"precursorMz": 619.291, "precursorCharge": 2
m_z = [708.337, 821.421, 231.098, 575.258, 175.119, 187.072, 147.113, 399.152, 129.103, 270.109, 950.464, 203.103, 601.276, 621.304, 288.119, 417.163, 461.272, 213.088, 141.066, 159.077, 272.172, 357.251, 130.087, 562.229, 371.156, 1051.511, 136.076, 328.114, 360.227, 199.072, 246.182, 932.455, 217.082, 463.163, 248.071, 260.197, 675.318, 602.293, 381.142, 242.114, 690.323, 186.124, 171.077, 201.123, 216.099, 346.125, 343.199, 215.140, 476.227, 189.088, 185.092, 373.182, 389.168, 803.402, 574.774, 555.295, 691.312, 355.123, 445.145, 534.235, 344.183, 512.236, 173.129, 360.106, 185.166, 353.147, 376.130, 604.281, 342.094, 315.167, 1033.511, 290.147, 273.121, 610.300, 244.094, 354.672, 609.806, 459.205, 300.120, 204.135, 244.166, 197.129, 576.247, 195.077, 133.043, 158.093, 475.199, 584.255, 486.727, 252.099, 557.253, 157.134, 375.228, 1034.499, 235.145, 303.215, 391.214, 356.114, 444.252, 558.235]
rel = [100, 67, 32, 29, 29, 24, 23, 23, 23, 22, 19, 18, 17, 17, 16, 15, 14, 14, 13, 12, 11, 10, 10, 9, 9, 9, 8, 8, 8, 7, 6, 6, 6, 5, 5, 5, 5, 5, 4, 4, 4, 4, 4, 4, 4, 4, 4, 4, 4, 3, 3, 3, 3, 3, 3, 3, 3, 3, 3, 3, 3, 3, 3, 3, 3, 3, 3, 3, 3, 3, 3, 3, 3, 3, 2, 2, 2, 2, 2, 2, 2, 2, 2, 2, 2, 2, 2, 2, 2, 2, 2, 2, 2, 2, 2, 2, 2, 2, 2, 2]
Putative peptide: ADTEISC[+57.0215]TNVK
Assignment confidence: 99%
PTMs: carbamidomethylation on C7 | Share of listed intensity explained: 71% | Bond coverage: 9 of 10 | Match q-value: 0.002 | Source protein: Glypican-6 (A0A8R1WF74) | Location: 20-30 | Observed mass: 1236.567 Da | Order not fixed by the main ion series: A1-D2
Fragment matches:
129.103: y1-H2O
130.087: y1-NH3
133.043: imm. C(cam)
147.113: y1
159.077: a2
173.129: int IS-CO
187.072: b2
189.088: int DT-CO
199.072: int DT-H2O
201.123: int IS
203.103: int TE-CO
213.088: int TE-H2O
216.099: int TN
217.082: int DT
231.098: int TE
246.182: y2
248.071: int SC[+57.0215]
270.109: b3-H2O
288.119: b3
315.167: int TNV
328.114: int DTE-H2O
343.199: y3-NH3
344.183: int TEI
346.125: int DTE
354.672: y6^2
360.227: y3
376.130: int C[+57.0215]TN
389.168: a4
399.152: b4-H2O
417.163: b4
461.272: y4
463.163: int SC[+57.0215]TN
475.199: int C[+57.0215]TNV
512.236: b5-H2O
575.258: y10-NH3^2
604.281: y5-NH3
621.304: y5
690.323: y6-H2O
691.312: y6-NH3
708.337: y6
803.402: y7-H2O
821.421: y7
932.455: y8-H2O
950.464: y8
1051.511: y9

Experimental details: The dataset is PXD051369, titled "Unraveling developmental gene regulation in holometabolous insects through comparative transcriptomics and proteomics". Species of origin: Bombyx mori. Sample details: material: whole animal; time: pupa, day 3 post-pupation; stage: pupa. Proteins were cut into peptides with trypsin. Acquisition details: instrument Orbitrap Exploris 480, fragmentation HCD.